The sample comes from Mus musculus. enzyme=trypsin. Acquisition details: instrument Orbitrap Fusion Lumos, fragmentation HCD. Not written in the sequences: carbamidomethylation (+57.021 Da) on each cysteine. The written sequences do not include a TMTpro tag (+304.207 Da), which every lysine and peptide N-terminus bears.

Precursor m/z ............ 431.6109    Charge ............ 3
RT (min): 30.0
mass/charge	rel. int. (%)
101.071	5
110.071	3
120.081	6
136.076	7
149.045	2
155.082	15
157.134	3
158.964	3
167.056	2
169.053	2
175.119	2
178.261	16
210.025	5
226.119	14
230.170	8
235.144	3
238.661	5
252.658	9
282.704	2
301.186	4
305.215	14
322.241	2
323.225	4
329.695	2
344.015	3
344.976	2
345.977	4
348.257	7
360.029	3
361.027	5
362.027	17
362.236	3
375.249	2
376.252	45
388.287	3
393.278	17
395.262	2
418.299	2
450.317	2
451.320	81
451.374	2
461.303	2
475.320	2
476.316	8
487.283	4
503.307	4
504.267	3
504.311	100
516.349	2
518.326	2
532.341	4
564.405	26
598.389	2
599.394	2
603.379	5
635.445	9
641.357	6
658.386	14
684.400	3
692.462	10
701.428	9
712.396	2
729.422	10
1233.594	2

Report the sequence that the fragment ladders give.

The uncharged mass of the precursor at m/z 431.6109 (3+) is 1291.811 Da.

From a start of water plus a proton (19.018), the y ions read from the C-terminal end:
y1 451.320: +432.302 = K(+304.21)
y2 564.405: +113.085 = L/I
y3 635.445: +71.040 = A
y4 692.462: +57.017 = G
MH+ exceeds the last y ion by 600.36, corresponding to an open gap

Starting from a proton (1.007), the b series reads from the N-terminus:
b1 376.252: +375.245 = A with the terminal +304.21
b2 504.311: +128.059 = Q
b4 658.386: +154.075 = tentatively G + P, order unknown
b5 729.422: +71.036 = A
From the final b ion to the whole peptide (MH+ minus water): 545.39 = tentatively K(+304.21) + L/I, order unknown

Joining the ladders at b 504.311 and y 692.462: 97.05 = P

The match is the peptide AQPGALK. Its calculated mass is 1291.811 Da. The masses do not tell L from I, so that choice is not read from the ladders.

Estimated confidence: 99%
Ions assigned: 504.311 is b2, 451.320 is y1, 376.252 is b1, 564.405 is y2, 155.082 is internal PG, 305.215 is whole tag, 658.386 is b4, 226.119 is internal QP, 692.462 is y4, 729.422 is b5, 635.445 is y3, 701.428 is a5, 476.316 is a2, 348.257 is a1, 641.357 is b4-NH3, 101.071 is imm(Q), 487.283 is b2-NH3, 712.396 is b5-NH3, 395.262 is y5++, 282.704 is y2++